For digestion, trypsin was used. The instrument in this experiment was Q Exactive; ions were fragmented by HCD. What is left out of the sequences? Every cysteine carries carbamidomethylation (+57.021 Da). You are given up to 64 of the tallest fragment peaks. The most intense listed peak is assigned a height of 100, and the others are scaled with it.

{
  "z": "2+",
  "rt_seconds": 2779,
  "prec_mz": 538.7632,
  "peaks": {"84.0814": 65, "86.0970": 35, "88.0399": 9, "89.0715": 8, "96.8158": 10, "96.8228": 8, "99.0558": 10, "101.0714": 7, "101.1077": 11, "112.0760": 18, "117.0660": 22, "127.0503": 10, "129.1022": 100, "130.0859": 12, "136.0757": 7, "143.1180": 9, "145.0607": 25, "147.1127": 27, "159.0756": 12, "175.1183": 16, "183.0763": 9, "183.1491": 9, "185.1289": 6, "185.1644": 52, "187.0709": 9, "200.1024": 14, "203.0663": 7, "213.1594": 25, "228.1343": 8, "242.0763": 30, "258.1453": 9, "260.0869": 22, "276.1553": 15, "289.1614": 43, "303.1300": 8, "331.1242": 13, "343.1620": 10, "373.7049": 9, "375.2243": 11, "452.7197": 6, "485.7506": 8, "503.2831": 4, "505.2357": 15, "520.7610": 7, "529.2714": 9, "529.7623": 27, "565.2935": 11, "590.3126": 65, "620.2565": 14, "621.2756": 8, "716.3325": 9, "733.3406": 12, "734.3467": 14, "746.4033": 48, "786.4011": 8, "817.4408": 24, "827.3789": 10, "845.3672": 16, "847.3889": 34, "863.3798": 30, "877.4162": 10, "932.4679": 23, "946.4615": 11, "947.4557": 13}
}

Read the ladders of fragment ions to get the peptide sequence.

The precursor ion (m/z 538.7632, charge 2+) has a neutral mass of 1075.512 Da.

y series, C-terminal end first, starting from the mass of water plus a proton (19.018):
y1 147.1127: +128.0949 = K
y2 276.1553: +129.0426 = E
y3 375.2243: +99.0690 = V
y4 503.2831: +128.0588 = Q
y5 590.3126: +87.0295 = S
y(n) 746.4033: +156.0907 = a gap, perhaps R, or G + V
y(n) 817.4408: +71.0375 = A
y(n) 932.4679: +115.0271 = D
The last y ion falls 144.05 short of MH+, which corresponds to a gap, perhaps G + S

b ladder, read from the N-terminal end, beginning with a proton (1.007):
b2 145.0607: +144.0534 = a gap, perhaps G + S
b3 260.0869: +115.0262 = D
b4 331.1242: +71.0373 = A

Together the steps give <gap 144.0534>DA<gap 156.0907>SQVEK, with each open stretch written as its mass.

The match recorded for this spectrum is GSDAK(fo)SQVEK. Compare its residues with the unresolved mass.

144.0534: GS, 144.053 by calculation
156.0907: K(fo), 156.090 by calculation
Peptide mass: 1075.515 Da (calculated).

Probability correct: 90%
Fragment assignments:
129.1022  y1-H2O
590.3126  y5
84.0814  immonium K-NH3
746.4033  y6
242.0763  b3-H2O
147.1127  y1
529.7623  prec-H2O²⁺
145.0607  b2
817.4408  y7
932.4679  y8
260.0869  b3
117.0660  a2
276.1553  y2
331.1242  b4
130.0859  y1-NH3
375.2243  y3
101.1077  immonium K
127.0503  b2-H2O
343.1620  internal DAK(fo)
88.0399  immonium D
373.7049  y6²⁺
258.1453  y2-H2O
303.1300  a4
101.0714  immonium Q
503.2831  y4